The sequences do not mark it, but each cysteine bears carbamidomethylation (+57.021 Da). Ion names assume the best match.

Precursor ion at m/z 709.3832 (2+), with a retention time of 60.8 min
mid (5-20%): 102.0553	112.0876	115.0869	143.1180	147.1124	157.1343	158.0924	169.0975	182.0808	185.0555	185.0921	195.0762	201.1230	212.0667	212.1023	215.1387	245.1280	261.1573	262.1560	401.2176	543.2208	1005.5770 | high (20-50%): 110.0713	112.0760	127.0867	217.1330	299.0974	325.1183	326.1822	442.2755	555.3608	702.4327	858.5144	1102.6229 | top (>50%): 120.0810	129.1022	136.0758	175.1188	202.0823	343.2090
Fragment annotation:
y1 +R: 175.1188
y3 +PA: 343.2090
y4 +V: 442.2755
y5 +L: 555.3608
y6 +F: 702.4327
y7 +K[Formyl]: 858.5144
y8 +F: 1005.5770
y9 +P: 1102.6229
b2 +SN: 202.0823
y1-NH3: 158.0924
y3-NH3: 326.1822
b2-NH3: 185.0555
b3-NH3: 299.0974
b5-NH3: 543.2208
internal-PA: 169.0975
internal-NP: 212.1023
internal-PF-CO: 217.1330
internal-PF: 245.1280
internal-FL: 261.1573
internal-PFK[Formyl]: 401.2176
imm(R-NH3): 112.0876
imm(F): 120.0810
Proposed peptide: SNNPFK[Formyl]FLVPAR, 90%
Mods: formylation on K6 | Calculated monoisotopic mass: 1416.7514 Da | Error: +0.3 ppm | Explained intensity: 63% | Backbone bonds with an ion: 9 of 11 | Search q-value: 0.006 | Residues the ladder does not order: S1-N2, P10-A11

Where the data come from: Proteolysis: trypsin. Note that fragmentation was by HCD.